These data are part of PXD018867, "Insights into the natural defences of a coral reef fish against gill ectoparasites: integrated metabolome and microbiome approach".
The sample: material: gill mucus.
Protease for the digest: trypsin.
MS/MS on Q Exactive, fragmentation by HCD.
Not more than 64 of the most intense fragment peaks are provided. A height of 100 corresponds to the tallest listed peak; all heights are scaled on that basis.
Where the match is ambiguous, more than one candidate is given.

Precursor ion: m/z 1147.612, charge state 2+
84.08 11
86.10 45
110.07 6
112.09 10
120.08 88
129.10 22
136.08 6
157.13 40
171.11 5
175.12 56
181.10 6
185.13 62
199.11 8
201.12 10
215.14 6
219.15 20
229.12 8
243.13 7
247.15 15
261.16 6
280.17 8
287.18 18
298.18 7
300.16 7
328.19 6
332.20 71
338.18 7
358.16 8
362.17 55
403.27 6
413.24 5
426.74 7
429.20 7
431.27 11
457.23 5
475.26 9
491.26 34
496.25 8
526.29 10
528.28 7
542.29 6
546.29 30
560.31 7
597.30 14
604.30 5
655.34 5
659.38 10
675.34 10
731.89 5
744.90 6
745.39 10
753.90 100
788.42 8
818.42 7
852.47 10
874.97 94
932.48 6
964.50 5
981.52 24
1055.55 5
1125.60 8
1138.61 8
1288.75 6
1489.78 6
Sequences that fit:
  AIFVDLEPTVIDEVRTGTYR - firm
Modified residues: none
Chemical formula: C103H164N26O33
Matched intensity: 85%
Measured neutral mass: 2293.209 Da
Order not shown by the fragments: A1-I2, P8-D12, V14-R15, G17-T18
Fragment ions:
86.10,Imm-L/I
112.09,Imm-R-NH3
120.08,Imm-F
136.08,Imm-Y
157.13,a2
171.11,internal PT-CO
175.12,y1
181.10,internal PT-H2O
185.13,b2
199.11,internal PT
201.12,internal TV
215.14,internal LE-CO
219.15,internal FV-CO
229.12,internal DL
243.13,internal LE
247.15,internal FV
261.16,internal IF
280.17,internal PTV-H2O
298.18,internal PTV
328.19,internal VDL
332.20,b3
338.18,y2
358.16,internal DLE
362.17,internal FVD
403.27,a4
431.27,b4
457.23,internal VDLE
475.26,internal IFVD
496.25,y4
526.29,internal PTVID
528.28,b5-H2O
546.29,b5
597.30,y5
659.38,b6
744.90,y13-H2O^2
745.39,y13-NH3^2
753.90,y13^2
788.42,b7
818.42,y14^2
852.47,y7
874.97,y15^2
932.48,y16^2
964.50,y8-NH3
981.52,y8
1055.55,y18^2
1138.61,p-H2O^2
1489.78,y13-NH3